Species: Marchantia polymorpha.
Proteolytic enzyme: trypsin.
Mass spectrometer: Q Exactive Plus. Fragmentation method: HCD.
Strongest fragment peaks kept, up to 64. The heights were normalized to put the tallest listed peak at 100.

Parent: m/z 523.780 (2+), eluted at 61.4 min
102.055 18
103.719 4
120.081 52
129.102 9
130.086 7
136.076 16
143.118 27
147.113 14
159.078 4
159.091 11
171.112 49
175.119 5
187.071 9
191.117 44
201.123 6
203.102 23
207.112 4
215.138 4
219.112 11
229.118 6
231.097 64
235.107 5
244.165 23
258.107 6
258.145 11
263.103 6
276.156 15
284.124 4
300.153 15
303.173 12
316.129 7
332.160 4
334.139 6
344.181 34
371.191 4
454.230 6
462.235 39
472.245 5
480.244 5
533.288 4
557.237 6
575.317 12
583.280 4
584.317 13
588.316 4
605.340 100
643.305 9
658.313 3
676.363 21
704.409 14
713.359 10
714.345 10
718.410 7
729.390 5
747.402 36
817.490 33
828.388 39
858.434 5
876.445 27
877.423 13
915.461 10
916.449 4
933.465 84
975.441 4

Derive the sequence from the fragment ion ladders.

The neutral mass calculated from the precursor m/z 523.780 and charge 2+ is 1045.545 Da.

y series from the C-terminal end, starting value H2O + H+ (19.018):
y1 147.113: +128.095 = K
y2 276.156: +129.043 = E
y3 462.235: +186.079 = W
y4 575.317: +113.082 = L/I
y5 676.363: +101.046 = T
y6 747.402: +71.039 = A
y7 876.445: +129.043 = E
y8 933.465: +57.020 = G
What remains between the final y ion and the whole peptide (MH+)? 113.09 = L/I

Take a proton (1.007) as the start and read the b series from the N-terminus:
b2 171.112: +170.105 = a gap, perhaps A + V, or G + L/I
b3 300.153: +129.041 = E
b4 371.191: +71.038 = A

Record: peptide LGEATLWEK, matched; mass 1045.544 Da, calculated. Note that the steps do not separate L from I.

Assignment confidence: 0.99
What each peak is: {"102.055": "imm(E)", "129.102": "y1-H2O", "130.086": "y1-NH3", "143.118": "a2", "147.113": "y1", "159.091": "imm(W)", "171.112": "b2", "258.107": "internal-GEA", "258.145": "y2-H2O", "276.156": "y2", "300.153": "b3", "371.191": "b4", "454.230": "b5-H2O", "462.235": "y3", "575.317": "y4", "676.363": "y5", "729.390": "y6-H2O", "747.402": "y6", "858.434": "y7-H2O", "876.445": "y7", "915.461": "y8-H2O", "916.449": "y8-NH3", "933.465": "y8"}